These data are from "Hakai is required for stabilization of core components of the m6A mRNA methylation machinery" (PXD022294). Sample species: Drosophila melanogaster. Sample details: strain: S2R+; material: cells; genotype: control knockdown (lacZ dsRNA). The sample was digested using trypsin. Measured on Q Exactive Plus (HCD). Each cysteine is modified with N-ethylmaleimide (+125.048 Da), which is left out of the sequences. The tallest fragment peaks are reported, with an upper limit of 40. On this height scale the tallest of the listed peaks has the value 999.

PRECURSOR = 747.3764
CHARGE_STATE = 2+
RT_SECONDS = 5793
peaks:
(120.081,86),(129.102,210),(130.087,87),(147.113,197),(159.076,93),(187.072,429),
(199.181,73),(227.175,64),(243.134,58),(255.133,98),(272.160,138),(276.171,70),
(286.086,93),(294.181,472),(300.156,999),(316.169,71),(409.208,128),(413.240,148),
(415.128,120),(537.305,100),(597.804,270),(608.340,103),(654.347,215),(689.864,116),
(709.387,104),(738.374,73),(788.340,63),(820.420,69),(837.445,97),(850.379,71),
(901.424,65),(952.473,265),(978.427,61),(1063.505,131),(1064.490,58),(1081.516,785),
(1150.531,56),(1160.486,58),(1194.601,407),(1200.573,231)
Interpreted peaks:
147.11 → y1
294.18 → y2
409.21 → y3
537.31 → y4
608.34 → y5
709.39 → y6
837.45 → y7
952.47 → y8
1081.52 → y9
1194.60 → y10
597.80 → y10(2+)
654.35 → y11(2+)
689.86 → y12(2+)
187.07 → b2
300.16 → b3
413.24 → b4
1200.57 → b11
129.10 → y1-H2O
130.09 → y1-NH3
276.17 → y2-H2O
820.42 → y7-NH3
1063.51 → y9-H2O
1064.49 → y9-NH3
159.08 → a2
272.16 → a3
738.37 → precursor-H2O(2+)
199.18 → int LI-CO
227.18 → int LI
243.13 → int IE
120.08 → imm. F
Sequence: DALIEDQTAKDFK
Estimated confidence: confident
PTMs: none; Mass error: -1.8 ppm; Protein: Fatty acid synthase (FASN1, B7Z001); Location: 2006-2018; Species: Drosophila melanogaster; Order taken from the database: none